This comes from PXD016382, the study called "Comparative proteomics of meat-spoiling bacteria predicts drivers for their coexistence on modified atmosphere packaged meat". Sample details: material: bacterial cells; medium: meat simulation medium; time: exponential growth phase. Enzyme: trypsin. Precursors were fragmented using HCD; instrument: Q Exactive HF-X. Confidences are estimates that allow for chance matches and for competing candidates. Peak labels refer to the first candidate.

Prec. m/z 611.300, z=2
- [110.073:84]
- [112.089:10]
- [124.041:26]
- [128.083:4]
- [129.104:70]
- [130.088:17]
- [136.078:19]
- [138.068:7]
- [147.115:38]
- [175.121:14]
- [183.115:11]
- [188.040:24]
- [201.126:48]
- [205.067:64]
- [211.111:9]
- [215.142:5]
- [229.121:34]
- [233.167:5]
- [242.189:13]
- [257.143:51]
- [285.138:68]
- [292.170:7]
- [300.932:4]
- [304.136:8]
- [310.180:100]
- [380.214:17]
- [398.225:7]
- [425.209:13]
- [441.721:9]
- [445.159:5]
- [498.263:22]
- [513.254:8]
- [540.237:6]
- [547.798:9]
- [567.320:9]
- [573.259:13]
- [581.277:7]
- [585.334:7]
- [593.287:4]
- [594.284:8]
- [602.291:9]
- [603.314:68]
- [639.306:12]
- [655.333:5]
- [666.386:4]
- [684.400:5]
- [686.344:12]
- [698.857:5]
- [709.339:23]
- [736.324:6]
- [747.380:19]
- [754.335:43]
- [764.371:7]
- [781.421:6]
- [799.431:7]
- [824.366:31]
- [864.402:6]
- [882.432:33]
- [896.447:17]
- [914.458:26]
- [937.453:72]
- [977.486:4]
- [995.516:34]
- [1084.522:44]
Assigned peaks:
| m/z | ion |
|---|---|
| 175.121 | y1 +R |
| 581.277 | y5 |
| 709.339 | y6 +Q |
| 824.366 | y7 +D |
| 937.453 | y8 +I |
| 1084.522 | y9 +F |
| 285.138 | b2 +HF |
| 398.225 | b3 +I |
| 513.254 | b4 +D |
| 380.214 | b3-H2O |
| 257.143 | a2 |
| 602.291 | parent-H2O 2+ |
| 110.073 | imm. H |
| 112.089 | imm. R-NH3 |
Leading candidate: HFIDQMTSSR (prob. 0.90)
Mods: none
Explained intensity: 32%
Backbone bonds with an ion: 6 of 9
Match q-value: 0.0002
Protein match: Oligopeptidase F (pepF, A0AAW9K0X3)
Residues: 141-150
Neutral mass: 1220.585 Da
Order not shown by the fragments: M6-S9